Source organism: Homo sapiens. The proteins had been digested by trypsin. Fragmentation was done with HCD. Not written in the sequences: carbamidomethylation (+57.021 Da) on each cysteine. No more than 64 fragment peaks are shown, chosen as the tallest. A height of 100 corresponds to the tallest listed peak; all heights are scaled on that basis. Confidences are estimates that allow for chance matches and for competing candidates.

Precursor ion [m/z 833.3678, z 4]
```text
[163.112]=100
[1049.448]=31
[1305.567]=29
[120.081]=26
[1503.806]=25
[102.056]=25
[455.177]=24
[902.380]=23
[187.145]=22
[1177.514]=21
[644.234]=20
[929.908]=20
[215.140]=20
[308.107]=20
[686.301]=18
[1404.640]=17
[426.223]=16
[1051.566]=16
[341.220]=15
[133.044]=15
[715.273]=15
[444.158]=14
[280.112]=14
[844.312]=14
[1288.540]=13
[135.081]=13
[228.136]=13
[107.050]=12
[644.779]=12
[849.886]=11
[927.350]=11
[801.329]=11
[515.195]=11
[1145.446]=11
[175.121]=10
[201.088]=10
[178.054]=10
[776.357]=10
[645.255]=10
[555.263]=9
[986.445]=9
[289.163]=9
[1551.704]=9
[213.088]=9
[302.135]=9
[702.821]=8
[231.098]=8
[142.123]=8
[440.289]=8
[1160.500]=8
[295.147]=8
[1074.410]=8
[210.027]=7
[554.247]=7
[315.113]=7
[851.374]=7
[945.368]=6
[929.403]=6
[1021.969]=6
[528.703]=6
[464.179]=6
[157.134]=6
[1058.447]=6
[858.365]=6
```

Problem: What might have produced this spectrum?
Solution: LTPGCEAEAETEAICFFVQQFTDMEHNR, confident, 99%

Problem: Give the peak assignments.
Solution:
102.06	E immonium
120.08	F immonium
133.04	C(cam) immonium
175.12	y1
187.15	a2
201.09	int(EA)
213.09	int(ET-H2O)
215.14	b2
228.14	int(VQ)
231.10	int(ET)
280.11	int(CF-CO)
289.16	y2
295.15	int(FF)
302.14	int(AET)
308.11	int(CF)
315.11	int(PGC)
426.22	y3
444.16	int(PGCE)
455.18	int(CFF)
515.20	int(PGCEA)
554.25	int(CFFV)
555.26	y4
644.23	int(PGCEAE)
644.78	y10-NH3++
686.30	y5
702.82	y11++
776.36	y12++
801.33	y6
849.89	y13++
858.37	b8
902.38	y7
929.40	b9
929.91	y14++
986.45	y15++
1021.97	y16++
1049.45	y8
1058.45	b10
1177.51	y9
1288.54	b12
1305.57	y10
1404.64	y11
1551.70	y12

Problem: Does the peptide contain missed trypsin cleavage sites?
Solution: No.

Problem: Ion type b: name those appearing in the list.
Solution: b2, b8, b9, b10 and b12.

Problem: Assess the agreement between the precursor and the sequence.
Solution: Theory gives m/z 833.3680; the error is then -0.2 ppm.

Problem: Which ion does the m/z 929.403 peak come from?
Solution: The peak at m/z 929.403 comes from b9, that is, the first 9 residues (LTPGCEAEA), charge 1+.